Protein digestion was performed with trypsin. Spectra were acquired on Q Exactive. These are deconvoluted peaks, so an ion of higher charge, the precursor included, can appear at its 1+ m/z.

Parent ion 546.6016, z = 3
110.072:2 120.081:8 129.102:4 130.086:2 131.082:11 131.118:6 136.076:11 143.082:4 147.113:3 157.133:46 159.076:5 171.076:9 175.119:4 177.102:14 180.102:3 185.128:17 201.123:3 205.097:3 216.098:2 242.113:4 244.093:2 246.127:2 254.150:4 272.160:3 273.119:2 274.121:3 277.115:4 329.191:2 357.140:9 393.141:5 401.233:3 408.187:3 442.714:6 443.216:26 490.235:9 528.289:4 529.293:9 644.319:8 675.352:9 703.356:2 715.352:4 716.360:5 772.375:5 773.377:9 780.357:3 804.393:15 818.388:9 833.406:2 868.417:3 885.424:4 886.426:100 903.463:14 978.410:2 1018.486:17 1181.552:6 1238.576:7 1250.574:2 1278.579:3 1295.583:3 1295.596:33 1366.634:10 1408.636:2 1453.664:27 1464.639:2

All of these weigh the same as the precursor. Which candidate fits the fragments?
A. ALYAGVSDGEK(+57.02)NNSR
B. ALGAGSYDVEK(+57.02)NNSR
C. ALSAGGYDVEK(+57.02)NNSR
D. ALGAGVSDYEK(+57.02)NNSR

ALSAGGYDVEK(+57.02)NNSR, option C. b and y ions that find a matching peak: 6 for A, 9 for B, 13 for C and 6 for D.

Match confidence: 0.90
What each peak is:
y1	175.119
y4	490.235
y5	675.352
y6	804.393
y7	903.463
y8	1018.486
y9	1181.552
y10	1238.576
y11	1295.596
y12	1366.634
y13	1453.664
b2	185.128
b3	272.160
y11-NH3	1278.579
b3-H2O	254.150
a2	157.133
internal SA-CO	131.082
internal SA	159.076
internal LS	201.123
internal SAG	216.098
internal SAGG	273.119
internal GGYD	393.141
immonium Y	136.076